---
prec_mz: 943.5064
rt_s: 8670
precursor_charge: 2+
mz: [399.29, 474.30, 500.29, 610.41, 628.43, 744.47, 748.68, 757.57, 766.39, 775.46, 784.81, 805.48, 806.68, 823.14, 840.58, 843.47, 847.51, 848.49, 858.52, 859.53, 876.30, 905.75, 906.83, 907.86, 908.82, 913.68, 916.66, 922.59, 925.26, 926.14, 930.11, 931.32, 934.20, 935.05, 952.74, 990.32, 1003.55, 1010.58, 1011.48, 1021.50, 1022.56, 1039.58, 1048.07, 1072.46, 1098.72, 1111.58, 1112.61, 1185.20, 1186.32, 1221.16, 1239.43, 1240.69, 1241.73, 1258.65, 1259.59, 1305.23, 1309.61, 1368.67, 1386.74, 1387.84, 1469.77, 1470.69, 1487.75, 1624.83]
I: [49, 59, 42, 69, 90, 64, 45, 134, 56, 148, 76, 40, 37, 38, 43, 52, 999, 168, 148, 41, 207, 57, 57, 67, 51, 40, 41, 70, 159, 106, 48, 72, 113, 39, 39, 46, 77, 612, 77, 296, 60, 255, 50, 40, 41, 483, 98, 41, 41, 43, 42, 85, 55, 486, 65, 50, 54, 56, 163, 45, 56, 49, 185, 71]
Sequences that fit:
1. SLVVTQFTYPFELVSR - 0.99
Modified residues: none
Monoisotopic mass: 1884.9985 Da
Mass error: -0.2 ppm
Bonds covered: 9 of 15
Matched peaks: {"847.51": "y7", "1010.58": "y8", "1258.65": "y10", "1111.58": "y9", "1021.50": "b9-H2O", "1039.58": "b9", "1487.75": "y12", "848.49": "y7 M+1", "1386.74": "y11", "858.52": "b8-H2O", "775.46": "b7", "757.57": "b7-H2O", "934.20": "parent-H2O²⁺", "1112.61": "y9 M+1", "628.43": "b6", "1240.69": "y10-H2O", "1011.48": "y8 M+1", "1624.83": "b14", "610.41": "b6-H2O", "1259.59": "y10 M+1", "744.47": "y12²⁺", "474.30": "y4", "1368.67": "y11-H2O", "1469.77": "y12-H2O", "843.47": "y14²⁺", "399.29": "b4", "1387.84": "y11 M+1", "500.29": "b5"}

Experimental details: The sample derives from Magallana gigas. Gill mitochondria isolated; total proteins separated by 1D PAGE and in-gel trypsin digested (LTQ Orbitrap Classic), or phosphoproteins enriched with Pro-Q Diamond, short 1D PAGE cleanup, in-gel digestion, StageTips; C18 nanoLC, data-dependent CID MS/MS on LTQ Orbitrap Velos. Sample conditions: material: gill mitochondria; extract: phosphoprotein-enriched mitochondrial proteins. Protein digestion was performed with trypsin. How were the ions fragmented? By CID. Fragment tolerance: 0.5 m/z.